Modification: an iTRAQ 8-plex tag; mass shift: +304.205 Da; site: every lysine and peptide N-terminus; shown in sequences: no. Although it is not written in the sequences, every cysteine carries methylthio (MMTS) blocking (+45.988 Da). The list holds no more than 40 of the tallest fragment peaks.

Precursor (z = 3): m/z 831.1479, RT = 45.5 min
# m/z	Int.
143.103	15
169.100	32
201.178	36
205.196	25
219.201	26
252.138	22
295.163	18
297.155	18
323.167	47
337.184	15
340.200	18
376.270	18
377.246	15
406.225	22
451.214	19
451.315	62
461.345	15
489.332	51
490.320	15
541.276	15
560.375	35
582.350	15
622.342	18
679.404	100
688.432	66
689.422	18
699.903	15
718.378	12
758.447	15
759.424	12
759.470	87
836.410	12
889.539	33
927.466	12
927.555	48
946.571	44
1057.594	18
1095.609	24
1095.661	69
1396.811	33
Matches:
1) ALAQAPAPAPGPAQGPLPMK | high
Modifications: only the fixed ones
Elemental formula: C99[13C]14H187N29[15N]2O29S
Theoretical neutral mass: 2490.4242 Da
Explained intensity: 58%
Bonds covered: 11 of 19
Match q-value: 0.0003
Protein: Specifically androgen-regulated gene protein (SARG, Q9BW04)
Residues: 409-428
Precursor neutral mass: 2490.422 Da
Order not shown by the fragments: A1-L2, P6-A7, P8-A9, P10-Q14, P16-L17
Annotation:
* 679.40 = y3+
* 759.47 = b5+
* 1095.66 = b9+
* 688.43 = b4+
* 451.32 = y1+
* 489.33 = b2+
* 927.56 = b7+
* 946.57 = y6+
* 560.38 = b3+
* 1396.81 = y11+
* 889.54 = y5+
* 297.16 = internal QAP
* 1057.59 = y7-NH3+
* 461.35 = a2+
* 582.35 = y2+

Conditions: The sample derives from Homo sapiens. The sample: strain: Calu-3; material: cells. Protease: trypsin. The instrument was TripleTOF 5600.